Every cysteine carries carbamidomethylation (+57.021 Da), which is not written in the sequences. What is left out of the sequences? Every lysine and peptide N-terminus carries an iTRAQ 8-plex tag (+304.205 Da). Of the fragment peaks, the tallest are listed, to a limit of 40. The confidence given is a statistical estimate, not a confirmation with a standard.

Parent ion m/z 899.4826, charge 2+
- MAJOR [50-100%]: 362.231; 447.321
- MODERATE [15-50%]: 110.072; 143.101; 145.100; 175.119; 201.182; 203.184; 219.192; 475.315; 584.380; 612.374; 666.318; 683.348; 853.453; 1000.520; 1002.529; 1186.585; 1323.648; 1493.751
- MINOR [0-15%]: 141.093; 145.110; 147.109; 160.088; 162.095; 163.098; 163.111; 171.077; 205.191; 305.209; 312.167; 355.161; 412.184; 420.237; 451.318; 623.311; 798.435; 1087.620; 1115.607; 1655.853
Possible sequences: {"GLHGEFGLP(ox)GP(ox)AGPR": 0.65, "GLHGEFGLP(ox)GPAGP(ox)R": 0.05}
Fragment ions under the best match: imm H = 110.072, int(P(ox)G) = 171.077, y1 = 175.119, y3-NH3 = 312.167, int(P(ox)GP(ox)A) = 355.161, b1 = 362.231, int(P(ox)GP(ox)AG) = 412.184, a2 = 447.321, b2 = 475.315, a3 = 584.380, b3 = 612.374, y7-NH3 = 666.318, y7 = 683.348, b5 = 798.435, y9 = 853.453, y10 = 1000.520, b7 = 1002.529, a8 = 1087.620, b8 = 1115.607, y12 = 1186.585, y13 = 1323.648

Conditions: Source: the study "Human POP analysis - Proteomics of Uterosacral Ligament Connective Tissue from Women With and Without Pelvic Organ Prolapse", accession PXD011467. This one is from Homo sapiens. Experimental condition: material: uterosacral ligament connective tissue. The protease used was trypsin. Measurements were performed with Q Exactive as the instrument.